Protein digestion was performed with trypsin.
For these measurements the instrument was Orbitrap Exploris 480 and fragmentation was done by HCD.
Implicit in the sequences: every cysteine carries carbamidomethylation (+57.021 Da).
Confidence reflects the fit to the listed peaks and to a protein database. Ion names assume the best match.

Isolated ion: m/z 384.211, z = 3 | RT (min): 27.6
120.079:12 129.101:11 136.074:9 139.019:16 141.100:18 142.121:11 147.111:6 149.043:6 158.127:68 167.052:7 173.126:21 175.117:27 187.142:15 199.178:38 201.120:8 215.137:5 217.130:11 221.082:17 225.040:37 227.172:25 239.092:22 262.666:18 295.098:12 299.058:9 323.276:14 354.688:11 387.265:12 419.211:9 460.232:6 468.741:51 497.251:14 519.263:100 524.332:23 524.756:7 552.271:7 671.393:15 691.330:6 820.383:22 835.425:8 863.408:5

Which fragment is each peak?
120.079 [immonium F], 175.117 [y1], 187.142 [a2], 215.137 [b2], 354.688 [y5++], 419.211 [y6++], 460.232 [y7-NH3++], 468.741 [y7++], 519.263 [y8++], 552.271 [y4], 820.383 [y6-NH3]

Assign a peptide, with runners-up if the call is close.
LTVERETFR, probability 0.99

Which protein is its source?
ATP synthase gamma chain 1, chloroplastic (ATPC1, Q01908), residues 273 to 281 (shared; other genes: 2).